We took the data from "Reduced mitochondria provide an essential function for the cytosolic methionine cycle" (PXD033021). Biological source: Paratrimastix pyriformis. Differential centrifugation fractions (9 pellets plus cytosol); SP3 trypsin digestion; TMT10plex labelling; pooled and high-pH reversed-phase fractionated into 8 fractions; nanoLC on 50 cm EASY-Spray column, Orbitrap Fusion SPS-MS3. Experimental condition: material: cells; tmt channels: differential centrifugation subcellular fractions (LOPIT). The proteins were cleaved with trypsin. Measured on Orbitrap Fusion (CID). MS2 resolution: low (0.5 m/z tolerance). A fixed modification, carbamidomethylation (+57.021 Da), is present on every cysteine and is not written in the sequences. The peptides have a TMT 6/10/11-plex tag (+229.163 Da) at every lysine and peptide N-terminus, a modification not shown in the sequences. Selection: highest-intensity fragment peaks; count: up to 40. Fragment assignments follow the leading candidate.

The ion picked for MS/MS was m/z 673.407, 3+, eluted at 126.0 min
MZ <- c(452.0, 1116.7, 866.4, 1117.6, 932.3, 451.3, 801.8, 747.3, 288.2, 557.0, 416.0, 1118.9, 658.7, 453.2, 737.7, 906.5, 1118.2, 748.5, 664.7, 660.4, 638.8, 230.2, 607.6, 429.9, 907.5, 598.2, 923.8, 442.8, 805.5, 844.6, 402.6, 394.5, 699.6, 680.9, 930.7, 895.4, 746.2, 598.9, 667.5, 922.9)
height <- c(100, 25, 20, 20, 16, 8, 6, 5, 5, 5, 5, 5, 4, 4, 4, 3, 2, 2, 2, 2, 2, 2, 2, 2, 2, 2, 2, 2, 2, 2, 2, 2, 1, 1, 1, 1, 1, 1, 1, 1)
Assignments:
- 288.2: y2
- 452.0: b4^2
- 557.0: b6^2
- 737.7: b9^2
- 801.8: b10^2
- 805.5: y6
- 866.4: b11^2
- 906.5: y7
- 907.5: y7 13C
- 1116.7: y9
- 1117.6: y9 13C
Assignment: TVKDPITFLQEIR 99%
Modifications: only the fixed ones | Theoretical neutral mass: 2017.1978 Da | Bond coverage: 6 of 12 | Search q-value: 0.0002 | Protein match: 26S proteasome non-ATPase regulatory subunit 13 A (PAPYR_327, A0ABQ8UW10) | Location: 67-79 | Observed mass: 2017.199 Da